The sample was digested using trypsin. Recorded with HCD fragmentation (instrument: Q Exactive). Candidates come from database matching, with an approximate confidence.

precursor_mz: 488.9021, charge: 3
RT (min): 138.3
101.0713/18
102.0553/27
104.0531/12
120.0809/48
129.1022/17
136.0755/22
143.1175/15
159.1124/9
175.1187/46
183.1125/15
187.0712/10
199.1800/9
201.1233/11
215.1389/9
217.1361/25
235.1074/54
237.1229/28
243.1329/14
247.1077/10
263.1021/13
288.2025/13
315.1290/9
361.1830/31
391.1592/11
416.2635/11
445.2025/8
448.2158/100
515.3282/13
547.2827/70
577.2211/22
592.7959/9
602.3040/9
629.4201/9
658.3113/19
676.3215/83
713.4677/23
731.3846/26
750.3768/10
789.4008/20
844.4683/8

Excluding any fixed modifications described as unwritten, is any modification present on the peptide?
Nope.

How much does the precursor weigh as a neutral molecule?
1463.684 Da [(m/z − 1.00728) × 3].

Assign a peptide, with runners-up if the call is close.
DFQGEVIEVSGER, probability 99%

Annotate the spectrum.
mz,ion
101.07,imm Q
102.06,imm E
120.08,imm F
175.12,y1
187.07,int. GE
215.14,int. IE-CO
235.11,a2
243.13,int. IE
263.10,b2
315.13,int. QGE
361.18,y3
391.16,b3
448.22,y4
547.28,y5
577.22,b5
592.80,y11-H2O++
658.31,y6-H2O
676.32,y6
789.40,y7

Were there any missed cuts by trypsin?
No, none.

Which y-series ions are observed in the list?
y1, y3, y4, y5, y6 and y7.